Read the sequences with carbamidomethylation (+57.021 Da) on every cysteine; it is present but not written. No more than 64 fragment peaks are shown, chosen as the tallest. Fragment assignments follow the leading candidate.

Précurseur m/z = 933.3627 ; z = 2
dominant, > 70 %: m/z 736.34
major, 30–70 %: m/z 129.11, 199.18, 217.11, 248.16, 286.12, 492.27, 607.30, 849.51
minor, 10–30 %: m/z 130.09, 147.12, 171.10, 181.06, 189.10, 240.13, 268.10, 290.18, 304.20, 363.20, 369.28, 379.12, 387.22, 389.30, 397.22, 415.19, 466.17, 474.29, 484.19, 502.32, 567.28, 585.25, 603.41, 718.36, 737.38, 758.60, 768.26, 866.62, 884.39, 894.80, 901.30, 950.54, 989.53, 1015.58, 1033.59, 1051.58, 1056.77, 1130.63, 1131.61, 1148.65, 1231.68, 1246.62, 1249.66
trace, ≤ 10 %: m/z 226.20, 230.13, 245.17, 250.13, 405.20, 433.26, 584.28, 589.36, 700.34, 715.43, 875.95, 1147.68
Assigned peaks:
  736.34 y6
  248.16 y2
  199.18 b2-H2O
  217.11 b2
  607.30 y5
  286.12 b3-H2O
  849.51 y7
  129.11 y1-H2O
  492.27 y4
  415.19 b4-H2O
  147.12 y1
  718.36 y6-H2O
  304.20 b3
  363.20 y3
  189.10 a2
  737.38 y6 M+1
  502.32 b5-H3PO4
  950.54 y8
  474.29 y4-H2O
  884.39 parent-H3PO4 2+
  603.41 b6-H3PO4
  1051.58 y9
  433.26 b4
  405.20 a4
Candidate sequences:
1. ESSES[Phospho]TNTTIEDEDTK [weak]
2. ESSESTNT[Phospho]TIEDEDTK [very weak]
3. ESSEST[Phospho]NTTIEDEDTK [very weak]
The fragments leave the site open.
Neutral mass: 1864.711 Da

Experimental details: The sample under study is from Homo sapiens. The sample: material: fresh frozen brain tissue; clinical group: normal brain. MS used: Orbitrap Fusion Lumos. Fragments were measured at unit resolution, so match them within 0.5 m/z.